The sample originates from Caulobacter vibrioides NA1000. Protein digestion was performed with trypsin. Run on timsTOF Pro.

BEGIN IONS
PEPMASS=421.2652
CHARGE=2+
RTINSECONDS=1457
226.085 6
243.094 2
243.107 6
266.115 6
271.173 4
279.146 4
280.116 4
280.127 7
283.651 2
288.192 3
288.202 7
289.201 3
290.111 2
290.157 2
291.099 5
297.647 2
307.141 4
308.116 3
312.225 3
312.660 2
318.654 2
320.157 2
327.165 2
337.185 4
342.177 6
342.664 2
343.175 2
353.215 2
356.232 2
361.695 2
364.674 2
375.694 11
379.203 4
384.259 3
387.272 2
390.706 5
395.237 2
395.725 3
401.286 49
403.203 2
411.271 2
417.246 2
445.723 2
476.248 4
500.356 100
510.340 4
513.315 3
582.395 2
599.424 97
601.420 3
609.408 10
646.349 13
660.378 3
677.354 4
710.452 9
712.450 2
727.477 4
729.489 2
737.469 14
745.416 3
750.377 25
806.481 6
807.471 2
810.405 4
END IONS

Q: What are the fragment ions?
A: 288.202 y2 +IR, 401.286 y3 +I, 500.356 y4 +V, 599.424 y5 +V, 727.477 y6 +Q, 243.107 b2 +NQ, 342.177 b3 +V, 271.173 y2-NH3, 384.259 y3-NH3, 582.395 y5-NH3, 710.452 y6-NH3, 226.085 b2-NH3

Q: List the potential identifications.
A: NQVVIIR, probability 99%

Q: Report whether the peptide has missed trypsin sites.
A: No, none.

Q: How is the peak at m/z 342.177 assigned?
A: m/z 342.177 = b3; the first 3 residues (NQV), charge 1+.